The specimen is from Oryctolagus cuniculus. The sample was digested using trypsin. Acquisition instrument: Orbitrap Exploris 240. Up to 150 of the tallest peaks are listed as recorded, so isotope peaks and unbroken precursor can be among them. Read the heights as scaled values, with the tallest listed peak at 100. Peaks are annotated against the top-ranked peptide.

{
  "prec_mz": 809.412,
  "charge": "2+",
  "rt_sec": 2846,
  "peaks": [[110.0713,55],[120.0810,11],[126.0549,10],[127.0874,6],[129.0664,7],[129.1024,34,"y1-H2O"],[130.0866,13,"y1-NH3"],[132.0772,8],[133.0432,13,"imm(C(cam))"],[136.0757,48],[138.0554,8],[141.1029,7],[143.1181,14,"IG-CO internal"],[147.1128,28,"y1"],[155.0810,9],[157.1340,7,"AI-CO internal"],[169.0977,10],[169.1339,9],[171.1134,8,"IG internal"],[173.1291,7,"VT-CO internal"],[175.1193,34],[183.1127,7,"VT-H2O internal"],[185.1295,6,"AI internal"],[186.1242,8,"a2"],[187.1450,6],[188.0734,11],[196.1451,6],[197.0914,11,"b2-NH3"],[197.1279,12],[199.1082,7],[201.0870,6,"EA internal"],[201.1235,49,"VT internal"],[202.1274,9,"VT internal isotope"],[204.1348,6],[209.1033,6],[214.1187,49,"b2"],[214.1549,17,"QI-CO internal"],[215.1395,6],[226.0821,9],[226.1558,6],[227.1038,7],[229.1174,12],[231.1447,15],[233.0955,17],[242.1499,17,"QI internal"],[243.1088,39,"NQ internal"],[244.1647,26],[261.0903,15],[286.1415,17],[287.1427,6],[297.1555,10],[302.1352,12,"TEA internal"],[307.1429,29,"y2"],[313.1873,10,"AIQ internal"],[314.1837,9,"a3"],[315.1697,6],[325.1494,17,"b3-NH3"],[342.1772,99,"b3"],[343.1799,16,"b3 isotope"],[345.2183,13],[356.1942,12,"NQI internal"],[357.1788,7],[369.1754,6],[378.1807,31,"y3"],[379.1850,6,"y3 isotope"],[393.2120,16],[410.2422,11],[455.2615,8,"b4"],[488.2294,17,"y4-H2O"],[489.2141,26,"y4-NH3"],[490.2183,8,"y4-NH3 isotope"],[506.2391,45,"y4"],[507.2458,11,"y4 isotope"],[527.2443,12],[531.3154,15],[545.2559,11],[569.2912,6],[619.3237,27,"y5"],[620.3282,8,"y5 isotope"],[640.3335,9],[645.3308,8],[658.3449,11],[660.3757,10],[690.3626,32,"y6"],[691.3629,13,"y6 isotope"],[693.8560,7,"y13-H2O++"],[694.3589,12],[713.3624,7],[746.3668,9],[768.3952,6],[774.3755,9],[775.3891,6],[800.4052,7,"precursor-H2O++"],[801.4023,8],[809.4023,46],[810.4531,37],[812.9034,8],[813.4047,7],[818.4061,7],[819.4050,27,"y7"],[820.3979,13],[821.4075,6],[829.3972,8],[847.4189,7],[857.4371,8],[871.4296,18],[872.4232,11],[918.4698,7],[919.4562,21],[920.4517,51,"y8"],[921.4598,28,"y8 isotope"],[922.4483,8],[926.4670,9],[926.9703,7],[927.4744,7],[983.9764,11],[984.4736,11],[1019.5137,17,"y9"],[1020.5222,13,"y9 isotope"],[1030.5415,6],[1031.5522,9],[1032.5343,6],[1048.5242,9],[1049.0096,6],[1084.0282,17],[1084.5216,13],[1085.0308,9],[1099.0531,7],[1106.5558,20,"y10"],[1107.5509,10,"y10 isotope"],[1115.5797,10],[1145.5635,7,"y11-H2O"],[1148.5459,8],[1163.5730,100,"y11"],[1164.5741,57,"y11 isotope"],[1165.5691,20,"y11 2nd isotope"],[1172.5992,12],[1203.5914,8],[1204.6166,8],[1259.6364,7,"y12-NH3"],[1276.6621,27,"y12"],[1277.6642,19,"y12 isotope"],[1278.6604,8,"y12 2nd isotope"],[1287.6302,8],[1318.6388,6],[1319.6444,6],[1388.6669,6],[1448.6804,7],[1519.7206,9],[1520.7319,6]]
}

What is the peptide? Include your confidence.
1. VNQIGSVTEAIQAC[Carbamidomethyl]K (90%)

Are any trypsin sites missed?
Zero.

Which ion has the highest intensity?
The signal at m/z 1163.5730 is annotated y11: the last 11 residues (GSVTEAIQACK), charge 1+.